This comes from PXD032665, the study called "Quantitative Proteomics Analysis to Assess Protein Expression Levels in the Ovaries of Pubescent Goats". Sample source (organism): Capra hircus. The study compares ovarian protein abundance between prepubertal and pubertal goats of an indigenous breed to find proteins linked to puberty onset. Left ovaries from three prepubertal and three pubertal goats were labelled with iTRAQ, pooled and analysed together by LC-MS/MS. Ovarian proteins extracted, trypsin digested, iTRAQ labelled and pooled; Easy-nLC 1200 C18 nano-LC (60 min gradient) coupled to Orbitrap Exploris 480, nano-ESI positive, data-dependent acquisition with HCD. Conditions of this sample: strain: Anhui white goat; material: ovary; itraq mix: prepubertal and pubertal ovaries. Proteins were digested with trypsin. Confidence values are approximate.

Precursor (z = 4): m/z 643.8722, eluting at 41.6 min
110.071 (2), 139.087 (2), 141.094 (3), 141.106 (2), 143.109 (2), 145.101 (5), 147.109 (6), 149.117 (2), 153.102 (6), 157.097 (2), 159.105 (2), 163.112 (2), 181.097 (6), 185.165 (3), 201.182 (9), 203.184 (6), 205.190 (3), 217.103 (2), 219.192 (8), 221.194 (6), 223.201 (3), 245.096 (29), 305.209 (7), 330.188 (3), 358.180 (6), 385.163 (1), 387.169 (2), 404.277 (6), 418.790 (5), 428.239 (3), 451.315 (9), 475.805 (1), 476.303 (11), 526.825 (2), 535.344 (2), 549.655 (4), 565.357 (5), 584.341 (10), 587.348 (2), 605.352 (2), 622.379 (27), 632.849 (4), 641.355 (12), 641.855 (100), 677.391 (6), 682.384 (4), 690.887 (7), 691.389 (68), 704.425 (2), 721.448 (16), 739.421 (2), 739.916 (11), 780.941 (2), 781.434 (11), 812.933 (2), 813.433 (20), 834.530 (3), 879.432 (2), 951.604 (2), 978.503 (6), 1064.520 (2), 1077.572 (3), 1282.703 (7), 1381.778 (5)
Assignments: 451.315 = y1 +K[iTRAQ8plex] | 565.357 = y2 +N | 622.379 = y3 +G | 721.448 = y4 +V | 834.530 = y5 +L | 404.277 = b1 +[iTRAQ8plex]-V | 418.790 = b2^2 +K[iTRAQ8plex] | 951.604 = b3 +D | 476.303 = b3^2 | 526.825 = b4^2 +T | 584.341 = b5^2 +D | 1282.703 = b6 +D | 641.855 = b6^2 | 1381.778 = b7 +V | 691.389 = b7^2 | 739.916 = b8^2 +P | 813.433 = b9^2 +M[Oxidation] | 605.352 = y3-NH3 | 704.425 = y4-NH3 | 632.849 = b6-H2O^2 | 682.384 = b7-H2O^2 | 157.097 = int VG | 245.096 = int PM[Oxidation] | 358.180 = int PM[Oxidation]I | 305.209 = intact tag
Proposed peptide: [iTRAQ8plex]-VK[iTRAQ8plex]DTDDVPM[Oxidation]ILVGNK[iTRAQ8plex] (near certain, 99%)
Calculated mass: 2571.4710 Da | Matched intensity: 70% | Cleavages seen: 14 of 14 | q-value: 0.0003 | Source protein: small monomeric GTPase (RAP1B, A0A8C2NE26) | Taxon: Capra hircus